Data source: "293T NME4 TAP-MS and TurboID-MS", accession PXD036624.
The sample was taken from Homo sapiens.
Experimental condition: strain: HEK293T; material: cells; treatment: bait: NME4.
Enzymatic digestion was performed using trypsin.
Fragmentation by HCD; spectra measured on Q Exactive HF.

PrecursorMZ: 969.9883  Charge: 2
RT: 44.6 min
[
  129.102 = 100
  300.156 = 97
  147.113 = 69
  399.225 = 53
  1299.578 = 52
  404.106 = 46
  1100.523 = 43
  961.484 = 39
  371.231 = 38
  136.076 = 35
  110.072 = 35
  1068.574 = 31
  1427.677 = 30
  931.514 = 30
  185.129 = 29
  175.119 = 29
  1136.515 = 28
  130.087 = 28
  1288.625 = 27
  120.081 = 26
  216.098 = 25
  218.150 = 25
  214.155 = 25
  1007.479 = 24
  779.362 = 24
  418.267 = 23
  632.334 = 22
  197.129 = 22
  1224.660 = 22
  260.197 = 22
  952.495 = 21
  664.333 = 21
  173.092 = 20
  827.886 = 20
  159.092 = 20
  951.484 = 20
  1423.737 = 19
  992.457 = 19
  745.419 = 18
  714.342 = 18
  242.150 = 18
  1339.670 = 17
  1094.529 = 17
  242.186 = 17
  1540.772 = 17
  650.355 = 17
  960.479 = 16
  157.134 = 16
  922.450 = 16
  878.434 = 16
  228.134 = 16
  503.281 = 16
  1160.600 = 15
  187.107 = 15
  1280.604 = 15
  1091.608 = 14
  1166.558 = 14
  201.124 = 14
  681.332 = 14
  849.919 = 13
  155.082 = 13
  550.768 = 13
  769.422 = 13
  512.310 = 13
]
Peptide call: ALDVLKYEEVDMDSLAK - almost certain, 99%
Monoisotopic mass: 1937.9656 Da | Precursor mass error: -1.8 ppm | Matched intensity: 50% | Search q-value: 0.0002 | Species: Homo sapiens | Neutral mass: 1937.962 Da | Residues the ladder does not order: A1-L2, M12-D13, S14-L15
Ion assignments:
129.102	y1-H2O
130.087	y1-NH3
136.076	immonium Y
147.113	y1
157.134	a2
185.129	b2
201.124	y2-NH3
218.150	y2
242.186	internal-LK
300.156	b3
371.231	a4
399.225	b4
418.267	y4
512.310	b5
664.333	y6
714.342	y12++
779.362	y7
878.434	y8
961.484	precursor-NH3++
1007.479	y9
1136.515	y10
1299.578	y11
1427.677	y12
1540.772	y13